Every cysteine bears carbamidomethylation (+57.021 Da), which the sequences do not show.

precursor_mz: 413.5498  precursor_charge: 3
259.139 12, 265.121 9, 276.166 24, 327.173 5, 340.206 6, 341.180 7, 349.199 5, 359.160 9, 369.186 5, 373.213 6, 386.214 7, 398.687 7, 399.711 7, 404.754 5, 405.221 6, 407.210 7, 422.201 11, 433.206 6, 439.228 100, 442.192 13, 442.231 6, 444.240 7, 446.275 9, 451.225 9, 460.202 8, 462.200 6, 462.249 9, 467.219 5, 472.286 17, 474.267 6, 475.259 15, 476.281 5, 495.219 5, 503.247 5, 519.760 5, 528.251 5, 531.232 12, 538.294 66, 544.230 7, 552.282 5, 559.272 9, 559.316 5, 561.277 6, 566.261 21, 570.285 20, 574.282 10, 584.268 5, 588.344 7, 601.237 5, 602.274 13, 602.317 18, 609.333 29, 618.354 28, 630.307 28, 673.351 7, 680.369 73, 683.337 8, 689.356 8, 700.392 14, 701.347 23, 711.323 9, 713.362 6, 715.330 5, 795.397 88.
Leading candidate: VTDKDAAVYTR - 99%
Modified residues: none
Elemental formula: C53H87N15O19
Monoisotopic mass: 1237.6303 Da
Bond coverage: 9 of 10
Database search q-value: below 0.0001
Measured neutral mass: 1237.628 Da
Stretches of unproven order: T10-R11
Peak annotations: 439.228: y3, 795.397: y7, 680.369: y6, 538.294: y4, 609.333: y5, 630.307: b6, 276.166: y2, 701.347: b7, 570.285: y10++, 259.139: y2-NH3, 422.201: y3-NH3, 559.272: b5, 462.249: y8++, 683.337: b7-H2O, 460.202: internal TDKD, 444.240: b4, 673.351: a7, 561.277: y10-H2O++, 519.760: y9++

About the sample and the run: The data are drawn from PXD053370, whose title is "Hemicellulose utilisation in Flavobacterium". Sample species: Flavobacterium sp. F52. enzyme=trypsin. Spectrometer: Orbitrap Fusion.